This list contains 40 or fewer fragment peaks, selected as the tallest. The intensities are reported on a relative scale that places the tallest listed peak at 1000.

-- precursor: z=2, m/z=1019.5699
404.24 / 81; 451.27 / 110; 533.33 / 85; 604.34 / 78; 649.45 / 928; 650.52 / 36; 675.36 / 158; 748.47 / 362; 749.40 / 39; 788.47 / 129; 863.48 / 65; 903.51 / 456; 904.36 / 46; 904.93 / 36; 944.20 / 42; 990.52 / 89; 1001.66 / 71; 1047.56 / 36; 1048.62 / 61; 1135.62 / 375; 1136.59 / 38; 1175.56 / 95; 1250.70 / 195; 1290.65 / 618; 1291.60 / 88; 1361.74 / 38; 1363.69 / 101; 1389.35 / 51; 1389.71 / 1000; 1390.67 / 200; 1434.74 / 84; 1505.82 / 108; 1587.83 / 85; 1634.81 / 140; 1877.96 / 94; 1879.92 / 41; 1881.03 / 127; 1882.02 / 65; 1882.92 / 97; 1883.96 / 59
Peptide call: [TMTpro]-VEAALDSGQDVPTK[TMTpro] [99%]
Molecular formula: C76[13C]14H150N18[15N]4O30
Monoisotopic mass: 2037.1239 Da
Mass error: +0.6 ppm
Intensity explained: 90%
Protein match: DNA-directed RNA polymerase subunit beta (rpoB, A0A291QE99)
Residues: 58-71
Protein's organism: Streptomyces formicae
Observed mass: 2037.125 Da
Order not fixed by the main ion series: P12-T13
Fragment matches:
451.27	y1
649.45	y3
748.47	y4
863.48	y5
1048.62	y7
1135.62	y8
1250.70	y9
1363.69	y10
1434.74	y11
1505.82	y12
1634.81	y13
404.24	b1
533.33	b2
604.34	b3
675.36	b4
788.47	b5
903.51	b6
990.52	b7
1047.56	b8
1175.56	b9
1290.65	b10
1389.71	b11
1587.83	b13
1361.74	a11
650.52	y3 13C
749.40	y4 13C
904.36	b6 13C
1136.59	y8 13C
1291.60	b10 13C
1390.67	b11 13C

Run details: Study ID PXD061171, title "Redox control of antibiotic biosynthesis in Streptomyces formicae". Species sampled: Streptomyces formicae. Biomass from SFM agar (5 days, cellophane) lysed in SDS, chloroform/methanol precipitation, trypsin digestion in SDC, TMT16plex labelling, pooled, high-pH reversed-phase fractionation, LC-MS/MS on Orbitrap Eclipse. Recorded for this sample: material: whole-cell biomass; medium: SFM agar; time: 5 days growth. enzyme=trypsin. Instrument = Orbitrap Eclipse; fragmentation = CID. Fragment masses are of low resolution, good to about 0.5 m/z.